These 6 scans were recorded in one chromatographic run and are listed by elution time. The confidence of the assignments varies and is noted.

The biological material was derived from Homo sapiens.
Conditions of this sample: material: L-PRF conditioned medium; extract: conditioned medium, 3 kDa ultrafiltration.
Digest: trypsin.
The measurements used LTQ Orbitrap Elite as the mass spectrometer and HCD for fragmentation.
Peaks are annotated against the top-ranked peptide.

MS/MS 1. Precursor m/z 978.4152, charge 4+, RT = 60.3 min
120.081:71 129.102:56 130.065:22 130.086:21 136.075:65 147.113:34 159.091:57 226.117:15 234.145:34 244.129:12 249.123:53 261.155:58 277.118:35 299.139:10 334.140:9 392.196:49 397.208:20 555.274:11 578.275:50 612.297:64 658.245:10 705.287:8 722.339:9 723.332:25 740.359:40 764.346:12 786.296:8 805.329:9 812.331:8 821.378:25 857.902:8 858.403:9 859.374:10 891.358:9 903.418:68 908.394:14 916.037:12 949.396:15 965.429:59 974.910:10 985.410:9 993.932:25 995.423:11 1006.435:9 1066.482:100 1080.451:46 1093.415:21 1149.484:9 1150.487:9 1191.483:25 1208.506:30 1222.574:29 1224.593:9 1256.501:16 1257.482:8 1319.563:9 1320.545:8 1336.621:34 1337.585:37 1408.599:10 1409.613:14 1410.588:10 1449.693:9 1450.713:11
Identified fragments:
147.113	y1 +K
234.145	y2 +S
397.208	y3 +Y
555.274	y5 +GT
612.297	y6 +G
740.359	y7 +Q
903.418	y8 +Y
1066.482	y9 +Y
1222.574	y11 +GV
1336.621	y12 +N
1449.693	y13 +L
857.902	y16^2+ +AGH
277.118	b2 +FE
334.140	b3 +G
916.037	b25^3+
129.102	y1-H2O
130.086	y1-NH3
722.339	y7-H2O
723.332	y7-NH3
249.123	a2
120.081	Imm-F
136.075	Imm-Y
159.091	Imm-W
858.403	y16^2+ isotope
Ranking:
- FEGNCAEQDGSGWWM(ox)NKCHAGHLNGVYYQGGTYSK: low, 60%
- FEGNCAEQDGSGW(ox)WMNKCHAGHLNGVYYQGGTYSK: very low, 10%
- FEGNCAEQDGSGWW(ox)MNKCHAGHLNGVYYQGGTYSK: very low, 10%
These differ only in where the modification sits.
Source protein: Fibrinogen gamma chain (FGG, P02679)
Taxon: Homo sapiens

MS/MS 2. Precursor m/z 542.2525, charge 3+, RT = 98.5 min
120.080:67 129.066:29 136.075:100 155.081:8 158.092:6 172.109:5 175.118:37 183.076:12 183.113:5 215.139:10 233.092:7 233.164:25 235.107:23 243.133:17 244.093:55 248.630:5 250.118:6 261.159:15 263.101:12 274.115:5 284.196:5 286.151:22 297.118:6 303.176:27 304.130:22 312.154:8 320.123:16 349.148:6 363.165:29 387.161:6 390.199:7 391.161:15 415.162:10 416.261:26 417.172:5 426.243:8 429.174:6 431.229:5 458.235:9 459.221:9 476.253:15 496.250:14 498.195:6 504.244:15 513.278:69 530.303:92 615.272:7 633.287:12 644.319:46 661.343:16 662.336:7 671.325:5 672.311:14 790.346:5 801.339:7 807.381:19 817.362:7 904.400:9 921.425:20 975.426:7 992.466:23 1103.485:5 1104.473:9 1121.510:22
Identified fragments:
175.118	y1 +R
303.176	y2 +Q
416.261	y3 +L
513.278	y4 +N(-nh3)
644.319	y5 +M
807.381	y6 +Y
921.425	y7 +N
992.466	y8 +A
1121.510	y9 +E
129.066	b2 +AG
244.093	b3 +D
391.161	b4 +F
504.244	b5 +L
633.287	b6 +E
158.092	y1-NH3
286.151	y2-NH3
496.250	y4-NH3
248.630	y4-NH3^2+
904.400	y7-NH3
975.426	y8-NH3
1103.485	y9-H2O
1104.473	y9-NH3
615.272	b6-H2O
801.339	b8-NH3
363.165	a4
476.253	a5
215.139	internal LE-CO
233.164	internal FL-CO
235.107	internal DF-CO
243.133	internal LE
261.159	internal FL
263.101	internal DF
320.123	internal GDF
349.148	internal ANY
390.199	internal FLE
120.080	Imm-F
136.075	Imm-Y
Ranking:
- AGDFLEANYMN(-nh3)LQR: moderate, 70%

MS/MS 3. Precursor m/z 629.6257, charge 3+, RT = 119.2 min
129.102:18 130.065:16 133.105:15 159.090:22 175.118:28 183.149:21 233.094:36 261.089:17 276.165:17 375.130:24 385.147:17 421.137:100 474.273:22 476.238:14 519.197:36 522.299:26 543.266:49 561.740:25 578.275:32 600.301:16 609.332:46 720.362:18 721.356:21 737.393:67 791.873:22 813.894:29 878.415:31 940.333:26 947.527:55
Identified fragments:
175.118	y1 +R
276.165	y2 +T
522.299	y4 +VF
609.332	y5 +S
737.393	y6 +Q
947.527	y8 +PI
474.273	y8^2+
600.301	y10^2+ +D(ca)V
721.356	y12^2+ +EL
813.894	y14^2+ +NA
878.415	y15^2+ +E
261.089	b2 +ME
375.130	b3 +N
940.333	b8
720.362	y6-NH3
233.094	a2
Ranking:
- MENAELDVPIQSVFTR plus a calcium ion in place of two protons (+37.947 Da), site not determined: high, 90%
Source protein: Thrombospondin-1 (THBS1, P07996)
Taxon: Homo sapiens

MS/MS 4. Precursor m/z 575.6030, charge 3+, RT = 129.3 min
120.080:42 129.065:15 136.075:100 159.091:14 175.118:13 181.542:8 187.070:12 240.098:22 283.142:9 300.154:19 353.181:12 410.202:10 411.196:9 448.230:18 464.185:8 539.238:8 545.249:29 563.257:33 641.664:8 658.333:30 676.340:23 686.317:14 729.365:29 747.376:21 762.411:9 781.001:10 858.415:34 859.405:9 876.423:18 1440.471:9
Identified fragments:
175.118	y1 +R
448.230	y3 +C(cam)L
563.257	y4 +D
676.340	y5 +L
747.376	y6 +A
876.423	y7 +E
240.098	b2 +(pyro)-EQ
353.181	b3 +L
410.202	b4 +G
539.238	b5 +E
686.317	b6 +F
545.249	y4-H2O
658.333	y5-H2O
729.365	y6-H2O
858.415	y7-H2O
859.405	y7-NH3
187.070	internal GE
300.154	internal LGE
120.080	Imm-F
136.075	Imm-Y
Ranking:
- (pyro)-EQLGEFYEALDC(cam)LR: moderate, 70%

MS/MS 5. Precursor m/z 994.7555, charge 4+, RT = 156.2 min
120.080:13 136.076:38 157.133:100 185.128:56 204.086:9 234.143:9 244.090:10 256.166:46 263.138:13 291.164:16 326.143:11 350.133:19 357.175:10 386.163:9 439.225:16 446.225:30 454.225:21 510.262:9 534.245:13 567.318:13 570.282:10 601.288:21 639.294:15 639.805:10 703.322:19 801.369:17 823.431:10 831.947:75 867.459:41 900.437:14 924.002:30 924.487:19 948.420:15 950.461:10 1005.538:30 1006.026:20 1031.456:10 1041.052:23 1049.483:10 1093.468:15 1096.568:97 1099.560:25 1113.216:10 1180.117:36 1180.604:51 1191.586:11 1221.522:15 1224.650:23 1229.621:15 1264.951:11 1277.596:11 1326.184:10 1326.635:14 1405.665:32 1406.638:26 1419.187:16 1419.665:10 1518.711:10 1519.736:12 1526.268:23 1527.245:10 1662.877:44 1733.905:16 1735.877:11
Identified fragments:
234.143	y2 +SK
291.164	y3 +G
454.225	y4 +Y
601.288	y5 +F
801.369	y7 +AE
900.437	y8 +V
1096.568	y10 +PV
1224.650	y11 +K
1662.877	y15
831.947	y15^2+
1733.905	y16 +A
867.459	y16^2+
924.002	y17^2+ +L
1005.538	y18^2+ +Y
1041.052	y19^2+ +A
1180.117	y21^2+ +YD
1229.621	y22^2+ +V
185.128	b2 +AI
256.166	b3 +A
570.282	b6 +ANE
1277.596	b13
1405.665	b15 +AG
1518.711	b16 +L
823.431	y15-NH3^2+
157.133	a2
244.090	internal NE
263.138	internal VY
326.143	internal PNN
350.133	internal YDA
357.175	internal ADAV
386.163	internal AANE
439.225	internal PNNL
567.318	internal PNNLK
120.080	Imm-F
136.076	Imm-Y
Ranking:
- AIAANEADAVTLDAGLVYDAYLAPNNLKPVVAEFYGSK, carrying a sodium ion in place of a proton (+21.982 Da) at an undetermined site: high, 90%
Source protein: Serotransferrin (TF, P02787)
Taxon: Homo sapiens

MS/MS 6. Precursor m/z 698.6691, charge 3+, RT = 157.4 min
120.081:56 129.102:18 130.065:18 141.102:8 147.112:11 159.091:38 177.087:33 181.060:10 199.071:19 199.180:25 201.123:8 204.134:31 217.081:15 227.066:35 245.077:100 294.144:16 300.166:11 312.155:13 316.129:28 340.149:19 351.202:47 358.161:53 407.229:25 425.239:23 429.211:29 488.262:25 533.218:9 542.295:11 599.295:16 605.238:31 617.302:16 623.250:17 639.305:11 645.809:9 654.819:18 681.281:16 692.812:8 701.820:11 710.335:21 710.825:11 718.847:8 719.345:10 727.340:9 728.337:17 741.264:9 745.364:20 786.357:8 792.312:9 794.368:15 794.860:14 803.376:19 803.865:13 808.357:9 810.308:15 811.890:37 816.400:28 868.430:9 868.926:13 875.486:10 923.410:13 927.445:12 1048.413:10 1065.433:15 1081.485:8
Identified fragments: no ion series assigned
Ranking: no confident match